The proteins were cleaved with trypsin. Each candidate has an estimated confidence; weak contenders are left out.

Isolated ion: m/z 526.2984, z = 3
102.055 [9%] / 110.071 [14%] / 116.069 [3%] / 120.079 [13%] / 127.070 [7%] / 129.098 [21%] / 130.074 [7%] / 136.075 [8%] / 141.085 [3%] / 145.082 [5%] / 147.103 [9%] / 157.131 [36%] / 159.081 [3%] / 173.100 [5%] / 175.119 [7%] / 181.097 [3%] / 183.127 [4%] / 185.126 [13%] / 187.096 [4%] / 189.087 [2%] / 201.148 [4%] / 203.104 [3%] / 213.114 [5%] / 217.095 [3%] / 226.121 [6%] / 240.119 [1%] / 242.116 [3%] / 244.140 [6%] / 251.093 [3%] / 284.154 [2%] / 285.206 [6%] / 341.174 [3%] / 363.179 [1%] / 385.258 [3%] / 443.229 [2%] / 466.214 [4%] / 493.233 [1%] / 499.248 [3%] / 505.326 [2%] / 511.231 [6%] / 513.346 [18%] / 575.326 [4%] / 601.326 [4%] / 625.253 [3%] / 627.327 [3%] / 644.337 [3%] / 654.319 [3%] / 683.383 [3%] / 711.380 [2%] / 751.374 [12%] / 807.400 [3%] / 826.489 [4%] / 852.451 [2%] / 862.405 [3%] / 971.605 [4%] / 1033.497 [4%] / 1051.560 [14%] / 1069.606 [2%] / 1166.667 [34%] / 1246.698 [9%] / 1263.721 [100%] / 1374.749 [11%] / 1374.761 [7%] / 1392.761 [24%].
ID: AIEPPSRPTDKPLR
Probability correct: 99%
Modified residues: none
Chemical formula: C69H117N21O21
Calculated monoisotopic mass: 1575.8733 Da
Precursor error: +0.1 ppm
Intensity explained: 55%
Bond coverage: 8 of 13
Neutral mass: 1575.873 Da
Peptide ends: one end was not made by the enzyme
Labelled peaks: imm E = 102.055 | a_2 = 157.131 | y_1 = 175.119 | b_2 = 185.126 | internal-SR = 244.140 | y_3 = 385.258 | y_4 = 513.346 | y_10-NH3^2 = 575.326 | internal-PSRPTD = 654.319 | y_7 = 826.489 | y_9 = 1069.606 | y_10 = 1166.667 | y_11-NH3 = 1246.698 | y_11 = 1263.721 | y_12-H2O = 1374.749 | y_12 = 1392.761